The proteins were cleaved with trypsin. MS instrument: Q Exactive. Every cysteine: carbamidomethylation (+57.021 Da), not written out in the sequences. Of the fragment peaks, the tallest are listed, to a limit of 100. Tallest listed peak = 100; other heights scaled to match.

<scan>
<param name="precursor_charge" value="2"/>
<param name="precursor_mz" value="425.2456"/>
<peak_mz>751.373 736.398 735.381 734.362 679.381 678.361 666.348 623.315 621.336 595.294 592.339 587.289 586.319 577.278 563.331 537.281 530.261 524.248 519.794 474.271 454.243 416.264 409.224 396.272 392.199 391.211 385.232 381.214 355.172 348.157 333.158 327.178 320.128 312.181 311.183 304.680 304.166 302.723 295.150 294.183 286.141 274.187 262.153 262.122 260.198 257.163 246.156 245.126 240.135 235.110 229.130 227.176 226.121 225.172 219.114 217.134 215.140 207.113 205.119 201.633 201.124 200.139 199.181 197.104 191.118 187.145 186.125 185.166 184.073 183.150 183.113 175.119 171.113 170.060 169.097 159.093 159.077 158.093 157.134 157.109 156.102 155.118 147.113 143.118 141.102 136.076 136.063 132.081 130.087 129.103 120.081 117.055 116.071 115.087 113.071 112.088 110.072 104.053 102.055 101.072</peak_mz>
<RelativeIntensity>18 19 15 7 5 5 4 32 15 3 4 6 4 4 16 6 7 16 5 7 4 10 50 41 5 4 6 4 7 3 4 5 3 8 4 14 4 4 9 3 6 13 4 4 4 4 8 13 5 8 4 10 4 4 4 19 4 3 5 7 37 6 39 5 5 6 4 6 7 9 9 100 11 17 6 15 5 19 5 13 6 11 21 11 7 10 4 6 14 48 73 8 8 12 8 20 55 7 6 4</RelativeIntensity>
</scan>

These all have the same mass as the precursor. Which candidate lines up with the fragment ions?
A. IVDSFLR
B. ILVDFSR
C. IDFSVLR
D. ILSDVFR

Answer B: ILVDFSR. b and y ions matched in the spectrum: 2 for A, 7 for B, 2 for C and 4 for D.

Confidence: 95%
Explained peaks:
112.088 → imm. R-NH3
120.081 → imm. F
157.109 → y1-H2O
158.093 → y1-NH3
175.119 → y1
199.181 → a2
227.176 → b2
245.126 → y2-NH3
262.153 → y2
391.211 → y3-H2O
392.199 → y3-NH3
409.224 → y3
524.248 → y4
623.315 → y5
736.398 → y6